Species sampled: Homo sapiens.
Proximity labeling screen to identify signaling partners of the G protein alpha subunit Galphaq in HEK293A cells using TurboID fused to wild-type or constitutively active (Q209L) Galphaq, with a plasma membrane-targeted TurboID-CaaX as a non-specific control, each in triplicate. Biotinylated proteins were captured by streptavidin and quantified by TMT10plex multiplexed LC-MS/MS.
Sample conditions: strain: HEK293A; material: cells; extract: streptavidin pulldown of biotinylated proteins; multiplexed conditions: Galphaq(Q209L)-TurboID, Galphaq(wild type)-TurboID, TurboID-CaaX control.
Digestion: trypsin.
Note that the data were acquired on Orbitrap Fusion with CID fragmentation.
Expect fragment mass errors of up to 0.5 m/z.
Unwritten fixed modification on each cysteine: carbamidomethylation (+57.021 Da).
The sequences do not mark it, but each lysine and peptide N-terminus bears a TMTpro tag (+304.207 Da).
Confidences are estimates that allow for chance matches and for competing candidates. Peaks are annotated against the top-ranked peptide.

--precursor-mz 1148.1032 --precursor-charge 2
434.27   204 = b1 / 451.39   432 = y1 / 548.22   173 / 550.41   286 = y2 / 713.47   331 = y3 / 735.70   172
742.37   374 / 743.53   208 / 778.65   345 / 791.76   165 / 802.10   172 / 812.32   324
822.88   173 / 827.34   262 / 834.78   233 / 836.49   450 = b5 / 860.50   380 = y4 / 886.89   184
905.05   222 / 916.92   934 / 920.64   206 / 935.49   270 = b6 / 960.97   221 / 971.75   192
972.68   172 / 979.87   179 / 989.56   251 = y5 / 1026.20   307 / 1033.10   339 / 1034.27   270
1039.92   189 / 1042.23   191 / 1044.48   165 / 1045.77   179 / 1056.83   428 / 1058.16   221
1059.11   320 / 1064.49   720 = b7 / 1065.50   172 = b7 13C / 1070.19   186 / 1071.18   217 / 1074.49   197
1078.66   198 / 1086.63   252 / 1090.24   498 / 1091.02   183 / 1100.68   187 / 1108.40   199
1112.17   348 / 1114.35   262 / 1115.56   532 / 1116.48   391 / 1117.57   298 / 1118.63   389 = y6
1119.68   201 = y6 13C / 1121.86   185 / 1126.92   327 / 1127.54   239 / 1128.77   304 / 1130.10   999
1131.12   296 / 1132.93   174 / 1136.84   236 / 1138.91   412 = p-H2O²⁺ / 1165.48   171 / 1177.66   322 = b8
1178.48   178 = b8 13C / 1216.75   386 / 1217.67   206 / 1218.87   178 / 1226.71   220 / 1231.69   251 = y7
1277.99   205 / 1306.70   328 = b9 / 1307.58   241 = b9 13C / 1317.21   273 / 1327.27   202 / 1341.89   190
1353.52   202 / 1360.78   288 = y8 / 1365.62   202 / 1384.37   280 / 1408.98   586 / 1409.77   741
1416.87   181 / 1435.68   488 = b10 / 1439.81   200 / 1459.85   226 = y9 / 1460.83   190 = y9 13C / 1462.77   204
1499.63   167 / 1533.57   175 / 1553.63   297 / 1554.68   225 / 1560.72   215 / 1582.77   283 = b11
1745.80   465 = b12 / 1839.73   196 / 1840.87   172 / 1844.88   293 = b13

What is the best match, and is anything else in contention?
ESGEEVEIEEFYVK, probability 99%

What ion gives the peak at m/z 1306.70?
The annotation at m/z 1306.70 is b9, which stands for the first 9 residues (ESGEEVEIE), charge 1+.

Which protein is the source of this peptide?
Chromodomain-helicase-DNA-binding protein 7 (CHD7, Q9P2D1), residues 816 to 829.